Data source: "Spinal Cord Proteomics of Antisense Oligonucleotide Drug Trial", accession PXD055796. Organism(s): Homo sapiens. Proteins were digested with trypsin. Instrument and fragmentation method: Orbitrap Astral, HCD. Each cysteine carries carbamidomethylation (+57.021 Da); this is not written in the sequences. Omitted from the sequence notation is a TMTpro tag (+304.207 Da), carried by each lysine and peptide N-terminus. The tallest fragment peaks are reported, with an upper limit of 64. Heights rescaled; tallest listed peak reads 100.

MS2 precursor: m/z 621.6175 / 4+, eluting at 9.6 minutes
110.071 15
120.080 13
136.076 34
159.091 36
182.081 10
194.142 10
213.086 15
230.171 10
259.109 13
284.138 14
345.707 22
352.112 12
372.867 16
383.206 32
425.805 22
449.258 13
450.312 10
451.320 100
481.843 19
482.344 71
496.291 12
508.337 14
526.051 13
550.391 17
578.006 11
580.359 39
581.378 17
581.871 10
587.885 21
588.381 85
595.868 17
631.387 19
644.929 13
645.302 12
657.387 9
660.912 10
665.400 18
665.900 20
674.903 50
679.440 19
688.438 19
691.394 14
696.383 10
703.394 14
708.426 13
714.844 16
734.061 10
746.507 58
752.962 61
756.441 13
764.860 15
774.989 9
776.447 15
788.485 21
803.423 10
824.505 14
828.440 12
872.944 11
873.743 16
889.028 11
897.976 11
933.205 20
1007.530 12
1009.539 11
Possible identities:
- LKLPDLSEAAEQEK, probability 99%
Chemical formula: C92[13C]21H190N20[15N]6O34 | Explained intensity: 38% | Species: Homo sapiens | Specificity: one end was not made by the enzyme
Annotated peaks: y1 at 451.320, b5^2 at 588.381, b3^2 at 482.344, b8^2 at 752.962, y2 at 580.359, y3-18^2 at 345.707, b2^2 at 425.805, b9^2 at 788.485, b7^2 at 688.438, b7-18^2 at 679.440, y3-17 at 691.394, b6^2 at 644.929, y3 at 708.426